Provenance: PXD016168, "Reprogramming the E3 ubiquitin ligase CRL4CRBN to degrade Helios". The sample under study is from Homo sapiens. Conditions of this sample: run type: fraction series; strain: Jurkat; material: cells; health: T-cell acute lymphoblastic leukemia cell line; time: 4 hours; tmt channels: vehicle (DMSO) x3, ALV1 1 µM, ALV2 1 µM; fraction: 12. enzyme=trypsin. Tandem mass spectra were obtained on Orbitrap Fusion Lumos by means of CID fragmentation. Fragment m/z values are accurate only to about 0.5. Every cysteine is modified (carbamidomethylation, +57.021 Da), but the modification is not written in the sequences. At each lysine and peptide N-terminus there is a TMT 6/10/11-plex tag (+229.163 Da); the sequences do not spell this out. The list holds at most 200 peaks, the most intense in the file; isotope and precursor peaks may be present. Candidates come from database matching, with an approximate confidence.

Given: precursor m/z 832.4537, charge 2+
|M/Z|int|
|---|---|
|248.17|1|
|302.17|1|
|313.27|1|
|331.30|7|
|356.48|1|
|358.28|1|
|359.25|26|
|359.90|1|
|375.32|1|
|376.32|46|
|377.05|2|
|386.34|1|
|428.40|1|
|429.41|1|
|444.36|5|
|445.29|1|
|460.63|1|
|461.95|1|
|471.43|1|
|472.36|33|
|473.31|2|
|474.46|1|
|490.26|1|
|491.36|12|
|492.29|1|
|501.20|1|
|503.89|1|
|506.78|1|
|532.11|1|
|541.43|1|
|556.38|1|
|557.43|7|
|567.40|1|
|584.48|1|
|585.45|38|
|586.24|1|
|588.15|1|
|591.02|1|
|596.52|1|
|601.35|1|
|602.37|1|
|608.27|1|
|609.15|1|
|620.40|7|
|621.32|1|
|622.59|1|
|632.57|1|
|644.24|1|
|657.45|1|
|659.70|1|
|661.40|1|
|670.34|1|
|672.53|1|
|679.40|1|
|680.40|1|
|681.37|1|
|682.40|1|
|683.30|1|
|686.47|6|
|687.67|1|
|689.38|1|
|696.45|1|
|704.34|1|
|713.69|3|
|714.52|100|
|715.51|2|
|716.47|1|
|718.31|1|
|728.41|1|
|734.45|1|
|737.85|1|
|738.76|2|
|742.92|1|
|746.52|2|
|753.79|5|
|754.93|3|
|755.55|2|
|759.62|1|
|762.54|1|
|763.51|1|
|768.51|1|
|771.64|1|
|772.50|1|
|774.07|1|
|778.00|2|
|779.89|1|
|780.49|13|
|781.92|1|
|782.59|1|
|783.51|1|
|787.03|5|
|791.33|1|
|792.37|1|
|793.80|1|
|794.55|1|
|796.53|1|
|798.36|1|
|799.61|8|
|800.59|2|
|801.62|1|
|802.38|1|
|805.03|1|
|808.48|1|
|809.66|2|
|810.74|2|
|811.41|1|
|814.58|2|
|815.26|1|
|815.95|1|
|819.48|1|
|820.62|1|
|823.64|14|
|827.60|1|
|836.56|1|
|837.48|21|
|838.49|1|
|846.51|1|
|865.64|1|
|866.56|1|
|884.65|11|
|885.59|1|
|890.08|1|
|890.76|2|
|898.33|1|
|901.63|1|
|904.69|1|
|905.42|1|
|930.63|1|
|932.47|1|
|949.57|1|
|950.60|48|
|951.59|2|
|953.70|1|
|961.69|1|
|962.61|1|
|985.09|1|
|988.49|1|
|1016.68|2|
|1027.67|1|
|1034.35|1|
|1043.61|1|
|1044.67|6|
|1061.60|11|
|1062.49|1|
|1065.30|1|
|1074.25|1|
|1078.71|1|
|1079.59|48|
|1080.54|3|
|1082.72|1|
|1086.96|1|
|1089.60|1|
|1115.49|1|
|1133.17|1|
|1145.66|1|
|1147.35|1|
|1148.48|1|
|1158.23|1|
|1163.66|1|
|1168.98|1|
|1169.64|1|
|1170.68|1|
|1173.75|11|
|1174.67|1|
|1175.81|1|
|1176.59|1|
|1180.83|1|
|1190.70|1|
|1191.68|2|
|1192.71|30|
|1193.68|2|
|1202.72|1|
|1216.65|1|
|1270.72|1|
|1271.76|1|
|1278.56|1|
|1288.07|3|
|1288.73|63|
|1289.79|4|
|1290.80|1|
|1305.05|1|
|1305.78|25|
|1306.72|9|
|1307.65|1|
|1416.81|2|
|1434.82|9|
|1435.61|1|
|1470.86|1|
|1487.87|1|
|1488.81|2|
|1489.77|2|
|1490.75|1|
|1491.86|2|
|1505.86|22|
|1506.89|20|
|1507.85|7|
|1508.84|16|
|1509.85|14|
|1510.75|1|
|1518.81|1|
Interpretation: ELIEIGCEDK (0.99)
Modified residues: only the fixed ones; Molecular formula: C66[13C]8H124N14[15N]2O24S; Intensity explained: 74%; Bond coverage: 9 of 9; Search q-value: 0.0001; From protein: DNA mismatch repair protein Mlh1 (MLH1, P40692); Protein positions: 227-236; Species: Homo sapiens
Identified fragments: 714.52 (b4) | 1288.73 (b9) | 1079.59 (y7) | 950.60 (y6) | 376.32 (y1) | 585.45 (b3) | 472.36 (b2) | 1192.71 (y8) | 359.25 (b1) | 1305.78 (y9) | 837.48 (y5) | 823.64 (precursor-H2O(2+)) | 780.49 (y4) | 491.36 (y2) | 884.65 (b6) | 1173.75 (b8) | 1061.60 (y7-H2O) | 1306.72 (y9 isotope) | 799.61 (a5) | 331.30 (a1) | 557.43 (a3) | 620.40 (y3) | 686.47 (a4) | 1044.67 (b7) | 444.36 (a2) | 1289.79 (b9 isotope) | 1080.54 (y7 isotope) | 809.66 (b5-H2O) | 715.51 (b4 isotope) | 1193.68 (y8 isotope) | 951.59 (y6 isotope) | 473.31 (b2 isotope) | 1062.49 (y7-H2O isotope) | 838.49 (y5 isotope) | 621.32 (y3 isotope) | 885.59 (b6 isotope) | 492.29 (y2 isotope)